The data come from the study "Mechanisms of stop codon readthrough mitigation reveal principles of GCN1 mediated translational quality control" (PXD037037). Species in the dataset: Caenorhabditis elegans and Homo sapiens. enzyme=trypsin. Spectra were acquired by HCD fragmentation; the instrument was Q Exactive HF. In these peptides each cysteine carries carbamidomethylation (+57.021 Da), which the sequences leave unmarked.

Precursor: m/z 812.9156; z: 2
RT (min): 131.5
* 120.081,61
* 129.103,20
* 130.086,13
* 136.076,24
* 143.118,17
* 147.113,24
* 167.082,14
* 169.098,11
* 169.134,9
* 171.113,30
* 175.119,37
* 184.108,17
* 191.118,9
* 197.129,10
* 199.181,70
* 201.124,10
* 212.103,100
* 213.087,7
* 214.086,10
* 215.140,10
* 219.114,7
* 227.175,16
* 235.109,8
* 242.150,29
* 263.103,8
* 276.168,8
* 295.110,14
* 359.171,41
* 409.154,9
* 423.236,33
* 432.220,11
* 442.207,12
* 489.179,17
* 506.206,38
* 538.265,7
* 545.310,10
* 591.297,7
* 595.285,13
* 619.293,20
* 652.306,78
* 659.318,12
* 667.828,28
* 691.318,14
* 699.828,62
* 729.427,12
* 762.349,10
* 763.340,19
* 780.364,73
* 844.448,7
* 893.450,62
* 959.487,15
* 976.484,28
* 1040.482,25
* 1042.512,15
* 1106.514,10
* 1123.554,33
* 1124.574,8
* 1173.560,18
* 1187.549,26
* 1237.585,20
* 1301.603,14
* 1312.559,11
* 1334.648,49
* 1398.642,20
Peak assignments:
m/z 175.12: y1 +R
m/z 276.17: y2 +T
m/z 423.24: y3 +F
m/z 538.27: y4 +D
m/z 595.29: y5 +G
m/z 652.31: y6 +G
m/z 780.36: y7 +Q
m/z 893.45: y8 +I
m/z 1040.48: y9 +M(+15.99)
m/z 1187.55: y10 +F
m/z 1301.60: y11 +N
m/z 1398.64: y12 +P
m/z 699.83: y12^2+
m/z 227.18: b2 +II
m/z 762.35: y7-H2O
m/z 763.34: y7-NH3
m/z 976.48: y9-CH4SO
m/z 1123.55: y10-CH4SO
m/z 1334.65: y12-CH4SO
m/z 667.83: y12-CH4SO^2+
m/z 691.32: y12-NH3^2+
m/z 199.18: a2
m/z 184.11: int(PN-CO)
m/z 212.10: int(PN)
m/z 235.11: int(DF-CO)
m/z 242.15: int(IQ)
m/z 263.10: int(DF)
m/z 295.11: int(FM(+15.99))
m/z 359.17: int(PNF)
m/z 409.15: int(NFM(+15.99))
m/z 506.21: int(PNFM(+15.99))
m/z 619.29: int(PNFM(+15.99)I)
m/z 120.08: immonium F
Leading candidate: IIPNFM(+15.99)IQGGDFTR - confident, 99%
Theoretical neutral mass: 1623.8079 Da
Mass error: +5.4 ppm
Bonds covered: 12 of 13
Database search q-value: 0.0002
Protein match: Peptidyl-prolyl cis-trans isomerase 3 (cyn-3, P52011)
Location: 63-76
Taxon: Caenorhabditis elegans